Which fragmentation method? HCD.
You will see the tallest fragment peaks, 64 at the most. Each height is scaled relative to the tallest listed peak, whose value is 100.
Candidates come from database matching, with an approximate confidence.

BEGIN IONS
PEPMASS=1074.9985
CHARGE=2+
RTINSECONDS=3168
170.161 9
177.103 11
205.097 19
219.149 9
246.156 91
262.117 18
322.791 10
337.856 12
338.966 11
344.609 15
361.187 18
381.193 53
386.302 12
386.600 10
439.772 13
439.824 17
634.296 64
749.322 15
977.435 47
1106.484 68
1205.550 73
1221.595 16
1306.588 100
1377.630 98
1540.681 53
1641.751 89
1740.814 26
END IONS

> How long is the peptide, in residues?
Peptide length = 20 residues.

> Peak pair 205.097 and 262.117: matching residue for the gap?
Spacing 57.020 -> glycine (G), residue mass 57.021.

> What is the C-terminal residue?
Arginine, R.

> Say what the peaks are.
y2 +AR 246.156
y3 +N(+0.98) 361.187
y6 +AAM 634.296
y7 +D 749.322
y9 +EV 977.435
y10 +E 1106.484
y11 +V 1205.550
y12 +T 1306.588
y13 +A 1377.630
y14 +Y 1540.681
y15 +T 1641.751
y16 +V 1740.814
b2 +GF 205.097
b3 +G 262.117
a2 177.103

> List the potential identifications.
GFGFVTYATVEEVDAAMN(+0.98)AR
Reliability: 0.99

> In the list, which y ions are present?
y2, y3, y6, y7, y9, y10, y11, y12, y13, y14, y15 and y16.

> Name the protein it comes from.
Heterogeneous nuclear ribonucleoprotein A1 (HNRNPA1, P09651), residues 56 to 75; it is shared, with other genes numbering 1.

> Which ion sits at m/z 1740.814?
m/z 1740.814 is due to y16, that is, the last 16 residues (VTYATVEEVDAAMNAR), charge 1+.